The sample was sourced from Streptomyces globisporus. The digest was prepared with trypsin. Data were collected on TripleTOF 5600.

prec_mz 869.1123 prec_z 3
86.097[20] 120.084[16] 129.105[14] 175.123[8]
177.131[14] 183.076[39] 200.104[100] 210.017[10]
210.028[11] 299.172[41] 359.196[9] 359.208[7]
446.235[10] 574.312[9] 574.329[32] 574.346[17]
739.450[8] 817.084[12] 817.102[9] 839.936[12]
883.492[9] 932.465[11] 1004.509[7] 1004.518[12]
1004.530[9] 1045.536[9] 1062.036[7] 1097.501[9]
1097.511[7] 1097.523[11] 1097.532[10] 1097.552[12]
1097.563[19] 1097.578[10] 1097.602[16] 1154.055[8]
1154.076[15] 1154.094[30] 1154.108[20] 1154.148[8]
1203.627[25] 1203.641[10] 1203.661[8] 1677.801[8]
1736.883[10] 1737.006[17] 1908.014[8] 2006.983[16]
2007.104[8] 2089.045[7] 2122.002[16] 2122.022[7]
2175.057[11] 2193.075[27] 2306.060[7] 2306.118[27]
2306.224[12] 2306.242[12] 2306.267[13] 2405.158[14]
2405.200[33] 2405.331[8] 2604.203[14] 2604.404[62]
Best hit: AQVLADTLDRATGTFLNEDKSPSR (prob. 0.90)
PTMs: none; Chemical formula: C110H181N33O40; Calculated mass: 2604.3144 Da; Bonds covered: 10 of 23; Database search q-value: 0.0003; Precursor neutral mass: 2604.315 Da
Assignments: 359.208 is y3; 446.235 is y4; 574.329 is y5; 1045.536 is y9; 839.936 is y15++; 1004.509 is y18++; 1062.036 is y19++; 1097.532 is y20++; 1154.076 is y21++; 1203.627 is y22++; 200.104 is b2; 299.172 is b3; 183.076 is b2-NH3; 86.097 is imm L/I